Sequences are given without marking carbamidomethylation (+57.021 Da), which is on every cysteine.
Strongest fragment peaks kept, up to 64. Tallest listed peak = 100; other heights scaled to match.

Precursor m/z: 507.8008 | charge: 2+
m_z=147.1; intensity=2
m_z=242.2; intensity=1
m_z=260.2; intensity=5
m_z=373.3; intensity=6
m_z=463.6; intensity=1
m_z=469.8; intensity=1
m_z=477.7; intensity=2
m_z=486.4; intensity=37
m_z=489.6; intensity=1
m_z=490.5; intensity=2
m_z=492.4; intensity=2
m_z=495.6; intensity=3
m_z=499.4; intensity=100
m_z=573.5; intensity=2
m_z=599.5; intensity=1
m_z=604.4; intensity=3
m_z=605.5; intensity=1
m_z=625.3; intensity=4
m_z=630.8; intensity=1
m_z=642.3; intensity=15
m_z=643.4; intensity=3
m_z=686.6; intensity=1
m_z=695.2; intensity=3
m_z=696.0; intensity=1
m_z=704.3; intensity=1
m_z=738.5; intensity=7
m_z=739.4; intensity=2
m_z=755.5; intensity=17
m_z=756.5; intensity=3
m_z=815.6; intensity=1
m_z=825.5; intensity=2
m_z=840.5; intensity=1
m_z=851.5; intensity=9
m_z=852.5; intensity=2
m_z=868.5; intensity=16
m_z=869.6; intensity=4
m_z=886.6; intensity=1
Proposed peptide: (carb)-REIAEILK
Probability correct: 25%
Assigned peaks:
260.2	y2
373.3	y3
625.3	b5-NH3
642.3	b5
643.4	b5 isotope
738.5	b6-NH3
739.4	b6-NH3 isotope
755.5	b6
756.5	b6 isotope
851.5	b7-NH3
852.5	b7-NH3 isotope
868.5	b7
869.6	b7 isotope

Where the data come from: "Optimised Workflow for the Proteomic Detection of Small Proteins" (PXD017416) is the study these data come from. Sample from Bacillus subtilis subsp. subtilis str. 168. The protein sample was treated with trypsin for digestion. Precursors were fragmented using CID. Fragment tolerance: 0.5 m/z.